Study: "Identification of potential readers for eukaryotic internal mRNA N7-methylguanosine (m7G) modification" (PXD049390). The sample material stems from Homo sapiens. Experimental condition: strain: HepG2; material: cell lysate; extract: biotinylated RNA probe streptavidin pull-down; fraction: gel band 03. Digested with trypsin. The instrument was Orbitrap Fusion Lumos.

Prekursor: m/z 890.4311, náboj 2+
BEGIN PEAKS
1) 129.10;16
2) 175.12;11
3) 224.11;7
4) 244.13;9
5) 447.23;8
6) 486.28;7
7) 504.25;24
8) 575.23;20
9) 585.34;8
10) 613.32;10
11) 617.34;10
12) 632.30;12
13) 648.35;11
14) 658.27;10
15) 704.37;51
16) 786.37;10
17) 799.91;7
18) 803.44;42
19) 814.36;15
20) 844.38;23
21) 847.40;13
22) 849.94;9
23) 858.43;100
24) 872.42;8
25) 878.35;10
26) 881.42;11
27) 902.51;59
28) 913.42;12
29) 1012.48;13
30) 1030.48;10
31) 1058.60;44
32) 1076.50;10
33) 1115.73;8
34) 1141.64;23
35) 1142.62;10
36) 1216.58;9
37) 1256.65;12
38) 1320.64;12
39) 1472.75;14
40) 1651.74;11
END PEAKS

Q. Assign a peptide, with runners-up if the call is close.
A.
* KDSEDM[Oxidation]GVVVSLGTGNR - very strong, 99%

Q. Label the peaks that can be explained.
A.
- y1, 175.12
- y4, 447.23
- y5, 504.25
- y6, 617.34
- y7, 704.37
- y8, 803.44
- y9, 902.51
- y11, 1058.60
- y16, 1651.74
- b2, 244.13
- b5, 575.23
- b8, 878.35
- b10, 1076.50
- y12-CH4SO, 1141.64
- y15-CH4SO, 1472.75
- b6-CH4SO, 658.27
- b8-CH4SO, 814.36
- b9-CH4SO, 913.42
- precursor-CH4SO 2+, 858.43
- precursor-H2O 2+, 881.42

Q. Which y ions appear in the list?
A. y1, y4, y5, y6, y7, y8, y9, y11 and y16.

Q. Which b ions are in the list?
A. b2, b5, b8 and b10.

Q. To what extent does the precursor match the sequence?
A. Theoretical m/z = 890.4307, thus error = +0.4 ppm.